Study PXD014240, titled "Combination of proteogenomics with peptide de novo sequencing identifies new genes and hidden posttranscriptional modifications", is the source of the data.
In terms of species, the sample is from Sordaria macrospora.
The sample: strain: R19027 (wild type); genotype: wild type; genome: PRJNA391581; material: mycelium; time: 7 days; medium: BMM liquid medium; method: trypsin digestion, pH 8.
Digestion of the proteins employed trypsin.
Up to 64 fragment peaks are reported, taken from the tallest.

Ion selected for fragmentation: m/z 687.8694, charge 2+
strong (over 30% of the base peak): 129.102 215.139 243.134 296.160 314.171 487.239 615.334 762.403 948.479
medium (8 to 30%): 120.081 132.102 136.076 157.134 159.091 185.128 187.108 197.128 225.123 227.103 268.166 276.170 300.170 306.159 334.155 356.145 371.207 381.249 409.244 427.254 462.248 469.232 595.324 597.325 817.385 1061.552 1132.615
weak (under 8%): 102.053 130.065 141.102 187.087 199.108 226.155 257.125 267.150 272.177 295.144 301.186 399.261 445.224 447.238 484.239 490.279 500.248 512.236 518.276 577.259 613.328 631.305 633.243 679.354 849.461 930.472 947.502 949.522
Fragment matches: y1 132.102, y4 487.239, y5 615.334, y6 762.403, y7 948.479, y9 1132.615, b2 243.134, b3 314.171, b4 427.254, b5 613.328, y4-H2O 469.232, y5-H2O 597.325, y7-H2O 930.472, b2-H2O 225.123, b3-H2O 296.160, b4-H2O 409.244, b5-H2O 595.324, a1 102.053, a2 215.139, a4 399.261, p-NH3++ 679.354, int IA-CO 157.134, int IA 185.128, int PE-CO 199.108, int KP 226.155, int PE 227.103, int LW-CO 272.177, int FK 276.170, int LW 300.170, int WF-CO 306.159, int WF 334.155, int PEE 356.145, int ALW 371.207, int LWF 447.238, int WFK 462.248, int KPEE 484.239, int ALWF 518.276, Imm-F 120.081, Imm-W 159.091
Peptide call: EIALWFKPEEL - confident, 99%
Formula: C67H99N13O18; Theoretical neutral mass: 1373.7231 Da; Precursor error: +0.8 ppm; Protein match: Nucleoside diphosphate kinase (SMACR_04392, A0A8S8ZKY4); Protein's organism: Sordaria macrospora; Observed mass: 1373.724 Da; Order taken from the database: E1-I2, P8-E10